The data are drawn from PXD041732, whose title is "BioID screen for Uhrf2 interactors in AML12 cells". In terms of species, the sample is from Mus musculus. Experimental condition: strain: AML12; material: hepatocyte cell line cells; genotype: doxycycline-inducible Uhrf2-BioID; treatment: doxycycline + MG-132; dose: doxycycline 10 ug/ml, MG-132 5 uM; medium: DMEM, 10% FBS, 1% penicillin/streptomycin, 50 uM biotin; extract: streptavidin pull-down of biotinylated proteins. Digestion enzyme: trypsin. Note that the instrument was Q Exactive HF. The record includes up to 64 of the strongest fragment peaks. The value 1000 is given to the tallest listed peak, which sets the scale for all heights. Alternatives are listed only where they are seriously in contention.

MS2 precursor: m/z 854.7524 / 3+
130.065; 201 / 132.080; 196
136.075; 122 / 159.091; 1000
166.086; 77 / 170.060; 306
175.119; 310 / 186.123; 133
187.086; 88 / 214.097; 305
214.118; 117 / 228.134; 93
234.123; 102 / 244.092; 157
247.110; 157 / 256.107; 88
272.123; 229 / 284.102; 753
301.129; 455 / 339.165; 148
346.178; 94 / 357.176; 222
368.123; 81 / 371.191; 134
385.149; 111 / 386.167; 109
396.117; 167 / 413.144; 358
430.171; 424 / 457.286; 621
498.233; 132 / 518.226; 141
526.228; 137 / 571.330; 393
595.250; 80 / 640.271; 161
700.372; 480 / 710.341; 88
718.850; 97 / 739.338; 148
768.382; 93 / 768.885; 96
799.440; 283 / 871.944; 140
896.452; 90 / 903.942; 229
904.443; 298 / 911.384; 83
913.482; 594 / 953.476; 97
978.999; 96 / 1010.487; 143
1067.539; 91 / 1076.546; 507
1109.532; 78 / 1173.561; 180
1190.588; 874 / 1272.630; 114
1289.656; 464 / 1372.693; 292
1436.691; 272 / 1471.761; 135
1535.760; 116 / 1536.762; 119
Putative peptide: WNELNVGDVVM(ox)VNYNVENPGKR, secure
Elemental formula: C111H172N32O36S | Theoretical neutral mass: 2561.2333 Da | Explained intensity: 85% | Bond coverage: 16 of 21 | From protein: E3 ubiquitin-protein ligase UHRF2 (Uhrf2, Q7TMI3) | Organism: Mus musculus | Observed mass: 2561.235 Da | Residues whose order the peaks leave open: W1-N2, G7-V9, P19-K21
Peak assignments:
130.065; 201 = unknown / 132.080; 196 = unknown
136.075; 122 = imm. Y / 159.091; 1000 = imm. W
166.086; 77 = unknown / 170.060; 306 = unknown
175.119; 310 = y1 / 186.123; 133 = internal GK
187.086; 88 = unknown / 214.097; 305 = unknown
214.118; 117 = internal NV / 228.134; 93 = internal LN
234.123; 102 = unknown / 244.092; 157 = internal NE
247.110; 157 = internal VM(ox) / 256.107; 88 = unknown
272.123; 229 = internal VGD / 284.102; 753 = b2-NH3
301.129; 455 = b2 / 339.165; 148 = internal NEL-H2O
346.178; 94 = internal VVM(ox) / 357.176; 222 = internal NEL
368.123; 81 = unknown / 371.191; 134 = internal VGDV
385.149; 111 = unknown / 386.167; 109 = internal NVGD
396.117; 167 = unknown / 413.144; 358 = b3-NH3
430.171; 424 = b3 / 457.286; 621 = y4
498.233; 132 = unknown / 518.226; 141 = unknown
526.228; 137 = b4-NH3 / 571.330; 393 = y5
595.250; 80 = unknown / 640.271; 161 = b5-NH3
700.372; 480 = y6 / 710.341; 88 = y12-NH3^2
718.850; 97 = y12^2 / 739.338; 148 = b6-NH3
768.382; 93 = y13^2 / 768.885; 96 = y13^2 M+1
799.440; 283 = y7 / 871.944; 140 = y16-CH4SO^2
896.452; 90 = y8-NH3 / 903.942; 229 = y16^2
904.443; 298 = y16^2 M+1 / 911.384; 83 = b8-NH3
913.482; 594 = y8 / 953.476; 97 = y17^2
978.999; 96 = unknown / 1010.487; 143 = y18^2
1067.539; 91 = unknown / 1076.546; 507 = y9
1109.532; 78 = b10-NH3 / 1173.561; 180 = y10-NH3
1190.588; 874 = y10 / 1272.630; 114 = y11-NH3
1289.656; 464 = y11 / 1372.693; 292 = y12-CH4SO
1436.691; 272 = y12 / 1471.761; 135 = y13-CH4SO
1535.760; 116 = y13 / 1536.762; 119 = y13 M+1